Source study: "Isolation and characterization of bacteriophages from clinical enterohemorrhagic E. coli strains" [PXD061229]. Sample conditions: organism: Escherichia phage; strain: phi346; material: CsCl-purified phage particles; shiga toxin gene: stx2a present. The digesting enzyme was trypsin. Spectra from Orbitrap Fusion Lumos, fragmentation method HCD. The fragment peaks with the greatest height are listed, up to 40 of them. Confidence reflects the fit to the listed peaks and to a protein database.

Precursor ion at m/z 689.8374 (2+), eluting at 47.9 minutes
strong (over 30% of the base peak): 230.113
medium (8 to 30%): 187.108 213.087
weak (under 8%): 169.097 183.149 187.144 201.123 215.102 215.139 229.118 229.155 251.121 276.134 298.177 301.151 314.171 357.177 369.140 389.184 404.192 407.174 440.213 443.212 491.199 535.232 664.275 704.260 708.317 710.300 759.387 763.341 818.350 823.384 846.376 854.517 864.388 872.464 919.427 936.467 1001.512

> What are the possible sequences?
MFQQEVTITAPN (99%)

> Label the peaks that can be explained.
169.097,internal AP
187.144,internal TI-CO
201.123,internal VT
213.087,y2-NH3+
215.139,internal TI
229.118,internal EV
230.113,y2+
251.121,a2+
276.134,internal FQ
301.151,y3+
357.177,internal QEV
404.192,internal FQQ
407.174,b3+
535.232,b4+
664.275,b5+
763.341,b6+
846.376,b7-H2O+
864.388,b7+